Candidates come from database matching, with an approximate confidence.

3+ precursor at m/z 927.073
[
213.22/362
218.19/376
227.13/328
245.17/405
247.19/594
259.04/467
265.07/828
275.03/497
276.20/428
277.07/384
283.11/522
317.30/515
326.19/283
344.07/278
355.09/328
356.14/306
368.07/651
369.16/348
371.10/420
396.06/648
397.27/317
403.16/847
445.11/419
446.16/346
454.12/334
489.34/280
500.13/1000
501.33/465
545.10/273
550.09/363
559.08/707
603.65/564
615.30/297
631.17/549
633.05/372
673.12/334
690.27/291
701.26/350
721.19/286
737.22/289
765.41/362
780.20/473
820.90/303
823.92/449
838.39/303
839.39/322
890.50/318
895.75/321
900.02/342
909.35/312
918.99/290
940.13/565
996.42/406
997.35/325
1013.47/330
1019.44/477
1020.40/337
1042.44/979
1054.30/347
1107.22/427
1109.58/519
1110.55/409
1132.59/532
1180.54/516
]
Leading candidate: EYQM[+15.9949]EGFAMFEHMIESIEDEVAK (prob. 0.98)
Modifications: oxidation on M4 | Molecular formula: C121H179N27O42S3 | Protein match: Protein translocase subunit SecA (secA, P28366) | Residues: 751-773 | Observed mass: 2778.197 Da
Matched peaks: 218.19 (y2), 317.30 (y3), 890.50 (y8), 1019.44 (y9), 1132.59 (y10), 701.26 (y12^2), 765.41 (y13^2), 839.39 (y14^2), 940.13 (y16^2), 1013.47 (y17^2), 1042.44 (y18^2), 737.22 (b6-17), 265.07 (a2), 690.27 (y6 or b11^2), 1020.40 (y9 M+1)

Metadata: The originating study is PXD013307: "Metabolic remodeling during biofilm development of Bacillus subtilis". The sample under study is from Bacillus subtilis subsp. subtilis NCIB 3610 = ATCC 6051 = DSM 10. Conditions of this sample: strain: NCIB 3610; material: pellicle biofilm cells; time: 28 h. The enzyme used for digestion was trypsin. Fragmentation | HCD. Fragment m/z values are accurate only to about 0.5.